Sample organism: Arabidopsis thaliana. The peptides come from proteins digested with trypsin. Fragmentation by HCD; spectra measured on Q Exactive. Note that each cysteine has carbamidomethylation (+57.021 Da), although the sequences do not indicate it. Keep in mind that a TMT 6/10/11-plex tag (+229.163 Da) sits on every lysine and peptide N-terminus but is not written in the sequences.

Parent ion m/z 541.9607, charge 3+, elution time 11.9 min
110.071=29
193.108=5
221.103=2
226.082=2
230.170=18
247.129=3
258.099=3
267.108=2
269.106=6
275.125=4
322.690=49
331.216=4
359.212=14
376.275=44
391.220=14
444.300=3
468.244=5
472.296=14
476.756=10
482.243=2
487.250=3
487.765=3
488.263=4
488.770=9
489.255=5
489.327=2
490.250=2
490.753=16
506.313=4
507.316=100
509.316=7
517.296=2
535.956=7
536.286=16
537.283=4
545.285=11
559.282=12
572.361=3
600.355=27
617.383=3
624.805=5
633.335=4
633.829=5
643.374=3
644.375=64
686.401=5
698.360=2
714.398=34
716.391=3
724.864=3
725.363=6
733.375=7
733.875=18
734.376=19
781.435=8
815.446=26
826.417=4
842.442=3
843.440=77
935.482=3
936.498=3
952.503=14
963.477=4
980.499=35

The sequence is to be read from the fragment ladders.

Given a precursor m/z of 541.9607 and a charge of 3+, the neutral mass equals 1622.860 Da.

Series: y; read from: C-terminus; start: water plus a proton (19.018):
y1 376.275: +357.257 = K(+229.16)
y2 507.316: +131.041 = M
y3 644.375: +137.059 = H
y4 781.435: +137.060 = H
Subtract the last y ion from the whole peptide (MH+): 842.43 = an open gap

Reading from the N-terminal end, the b series starts at a proton (1.007):
b1 359.212: +358.205 = E with the terminal +229.16
b2 472.296: +113.084 = L/I
b3 600.355: +128.059 = Q
b4 714.398: +114.043 = N
b5 843.440: +129.042 = E
b6 980.499: +137.059 = H
From the last b ion to the whole peptide (MH+, less water): 625.36 = an open gap

Peptide match ELQNEHHMK; calc. mass 1622.860 Da. Note that the steps do not separate L from I.

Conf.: 0.99
Annotated peaks: {"110.071": "immonium H", "230.170": "cleaved tag", "247.129": "internal HH-CO", "267.108": "internal EH", "269.106": "internal HM", "275.125": "internal HH", "322.690": "y3++", "331.216": "a1", "359.212": "b1", "376.275": "y1", "391.220": "y4++", "444.300": "a2", "472.296": "b2", "482.243": "b6-NH3++", "490.753": "b6++", "507.316": "y2", "535.956": "p-H2O+++", "536.286": "p-NH3+++", "559.282": "b7++", "572.361": "a3", "600.355": "b3", "624.805": "b8++", "633.335": "y8++", "644.375": "y3", "686.401": "a4", "714.398": "b4", "781.435": "y4", "815.446": "a5", "826.417": "b5-NH3", "843.440": "b5", "952.503": "a6", "963.477": "b6-NH3", "980.499": "b6"}